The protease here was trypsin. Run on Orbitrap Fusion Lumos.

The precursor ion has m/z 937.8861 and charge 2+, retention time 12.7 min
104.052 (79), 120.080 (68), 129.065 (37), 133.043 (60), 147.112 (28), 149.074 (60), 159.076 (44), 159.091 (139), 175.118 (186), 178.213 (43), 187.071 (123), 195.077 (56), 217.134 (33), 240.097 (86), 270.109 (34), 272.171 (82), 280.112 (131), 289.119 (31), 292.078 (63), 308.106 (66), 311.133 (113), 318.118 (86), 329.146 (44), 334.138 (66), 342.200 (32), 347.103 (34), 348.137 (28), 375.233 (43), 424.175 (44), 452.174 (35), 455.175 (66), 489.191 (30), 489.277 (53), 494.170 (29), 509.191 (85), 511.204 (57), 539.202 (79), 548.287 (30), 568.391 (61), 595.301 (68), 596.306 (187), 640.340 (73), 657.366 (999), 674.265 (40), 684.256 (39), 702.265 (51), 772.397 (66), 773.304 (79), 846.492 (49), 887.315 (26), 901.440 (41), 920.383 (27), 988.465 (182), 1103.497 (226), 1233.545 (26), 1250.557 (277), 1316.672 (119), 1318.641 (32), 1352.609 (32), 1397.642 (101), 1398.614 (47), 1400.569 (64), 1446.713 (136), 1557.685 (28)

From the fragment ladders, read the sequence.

Converting the precursor at m/z 937.8861 (2+) to neutral mass gives 1873.758 Da.

We read the y series from the C-terminus, starting from water plus a proton (19.018):
y1 175.118: +156.100 = R
y3 375.233: +200.115 = perhaps L/I + S, or T + V (order unknown)
y4 489.277: +114.044 = N
y6 657.366: +168.089 = perhaps A + P (order unknown)
y7 772.397: +115.031 = D
y8 901.440: +129.043 = E
y9 988.465: +87.025 = S
y10 1103.497: +115.032 = D
y11 1250.557: +147.060 = F
y12 1397.642: +147.085 = F
y13 1557.685: +160.043 = C(+57.02)
Last y ion to whole peptide (MH+): 317.08 = unidentified residues

Start at 1.007 (a proton) and follow the b series from the N-terminus:
b 187.071: +186.064 = perhaps W, or A + D, or E + G (order unknown)
b 318.118: +131.047 = M
b 887.315: +569.197 = unidentified residues

From these steps alone: <186.064>MC(+57.02)FFDSED<168.089>N<200.115>R.

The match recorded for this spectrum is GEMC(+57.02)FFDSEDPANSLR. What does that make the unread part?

186.064: GE, 186.064 by calculation
168.089: PA, 168.090 by calculation
200.115: SL, 200.116 by calculation
Peptide mass: 1873.761 Da (calculated).

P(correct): 99%
What each peak is: 104.052: imm(M); 120.080: imm(F); 133.043: imm(C(cam)); 159.076: a2; 175.118: y1; 187.071: b2; 280.112: internal-C(+57.02)F-CO; 292.078: internal-MC(+57.02); 308.106: internal-C(+57.02)F; 318.118: b3; 375.233: y3; 455.175: internal-C(+57.02)FF; 489.277: y4; 640.340: y6-NH3; 657.366: y6; 772.397: y7; 887.315: b7; 901.440: y8; 988.465: y9; 1103.497: y10; 1233.545: y11-NH3; 1250.557: y11; 1397.642: y12; 1557.685: y13